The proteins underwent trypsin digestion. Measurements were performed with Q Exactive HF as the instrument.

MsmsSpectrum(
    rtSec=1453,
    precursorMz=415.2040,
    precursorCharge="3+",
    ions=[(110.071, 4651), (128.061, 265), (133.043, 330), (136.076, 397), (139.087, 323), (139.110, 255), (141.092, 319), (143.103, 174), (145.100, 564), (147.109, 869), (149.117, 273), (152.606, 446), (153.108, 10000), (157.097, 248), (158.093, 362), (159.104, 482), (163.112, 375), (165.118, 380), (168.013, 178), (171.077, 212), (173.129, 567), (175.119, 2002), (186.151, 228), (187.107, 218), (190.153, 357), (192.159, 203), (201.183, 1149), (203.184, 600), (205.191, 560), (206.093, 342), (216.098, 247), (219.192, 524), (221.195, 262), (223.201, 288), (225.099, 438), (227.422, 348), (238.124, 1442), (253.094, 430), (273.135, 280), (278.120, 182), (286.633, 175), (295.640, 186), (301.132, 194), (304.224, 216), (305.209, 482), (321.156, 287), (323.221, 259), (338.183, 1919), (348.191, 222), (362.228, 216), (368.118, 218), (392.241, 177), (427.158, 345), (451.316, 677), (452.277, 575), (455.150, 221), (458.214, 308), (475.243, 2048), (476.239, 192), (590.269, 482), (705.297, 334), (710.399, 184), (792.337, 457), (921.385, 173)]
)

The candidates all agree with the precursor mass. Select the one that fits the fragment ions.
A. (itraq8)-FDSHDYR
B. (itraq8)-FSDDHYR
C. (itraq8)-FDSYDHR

The answer is B. How many b and y ions does each candidate match? 6 for A, 8 for B and 5 for C.

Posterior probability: 99%
Ion assignments:
H immonium	110.07
Y immonium	136.08
y_1-NH3	158.09
y_1	175.12
y_3^2	238.12
y_4-H2O^2	286.63
y_4^2	295.64
y_2-NH3	321.16
y_2	338.18
internal-DDH	368.12
b_1	452.28
internal-SDDH	455.15
y_3-NH3	458.21
y_3	475.24
y_4	590.27
y_5	705.30